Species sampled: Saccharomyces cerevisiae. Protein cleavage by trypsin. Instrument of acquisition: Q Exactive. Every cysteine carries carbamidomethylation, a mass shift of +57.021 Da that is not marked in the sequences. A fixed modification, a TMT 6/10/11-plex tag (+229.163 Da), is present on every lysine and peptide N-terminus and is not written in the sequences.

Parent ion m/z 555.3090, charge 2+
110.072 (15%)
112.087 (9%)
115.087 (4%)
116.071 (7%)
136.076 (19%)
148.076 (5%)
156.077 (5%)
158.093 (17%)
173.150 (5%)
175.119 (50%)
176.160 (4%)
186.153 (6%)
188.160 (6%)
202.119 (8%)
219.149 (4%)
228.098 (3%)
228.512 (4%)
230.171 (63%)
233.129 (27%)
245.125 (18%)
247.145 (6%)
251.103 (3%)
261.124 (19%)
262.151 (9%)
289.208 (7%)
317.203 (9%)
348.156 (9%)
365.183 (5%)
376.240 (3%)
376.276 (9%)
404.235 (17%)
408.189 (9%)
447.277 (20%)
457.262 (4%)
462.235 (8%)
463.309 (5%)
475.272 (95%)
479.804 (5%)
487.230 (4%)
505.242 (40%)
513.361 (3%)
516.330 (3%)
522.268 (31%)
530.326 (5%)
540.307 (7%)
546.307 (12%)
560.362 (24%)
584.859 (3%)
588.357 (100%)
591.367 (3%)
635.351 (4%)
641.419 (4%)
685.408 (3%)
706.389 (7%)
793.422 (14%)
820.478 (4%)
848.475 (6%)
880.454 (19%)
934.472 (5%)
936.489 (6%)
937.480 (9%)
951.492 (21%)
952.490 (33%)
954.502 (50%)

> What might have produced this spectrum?
SSAIPYSR
Probability: 99%
Not ruled out: n/a

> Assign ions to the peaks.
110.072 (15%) ?
112.087 (9%) imm R-17
115.087 (4%) ?
116.071 (7%) ?
136.076 (19%) imm Y
148.076 (5%) ?
156.077 (5%) ?
158.093 (17%) y1-17
173.150 (5%) ?
175.119 (50%) y1
176.160 (4%) ?
186.153 (6%) ?
188.160 (6%) ?
202.119 (8%) ?
219.149 (4%) ?
228.098 (3%) ?
228.512 (4%) ?
230.171 (63%) tag ion
233.129 (27%) internal PY-28
245.125 (18%) y2-17
247.145 (6%) ?
251.103 (3%) internal YS
261.124 (19%) internal PY
262.151 (9%) y2
289.208 (7%) a1
317.203 (9%) b1
348.156 (9%) internal PYS
365.183 (5%) ?
376.240 (3%) a2
376.276 (9%) ?
404.235 (17%) b2
408.189 (9%) y3-17
447.277 (20%) a3
457.262 (4%) b3-18
462.235 (8%) ?
463.309 (5%) ?
475.272 (95%) b3
479.804 (5%) ?
487.230 (4%) ?
505.242 (40%) y4-17
513.361 (3%) ?
516.330 (3%) ?
522.268 (31%) y4
530.326 (5%) ?
540.307 (7%) ?
546.307 (12%) parent-18(2+)
560.362 (24%) a4
584.859 (3%) ?
588.357 (100%) b4
591.367 (3%) ?
635.351 (4%) y5
641.419 (4%) ?
685.408 (3%) b5
706.389 (7%) y6
793.422 (14%) y7
820.478 (4%) a6
848.475 (6%) b6
880.454 (19%) ?
934.472 (5%) ?
936.489 (6%) ?
937.480 (9%) ?
951.492 (21%) ?
952.490 (33%) ?
954.502 (50%) ?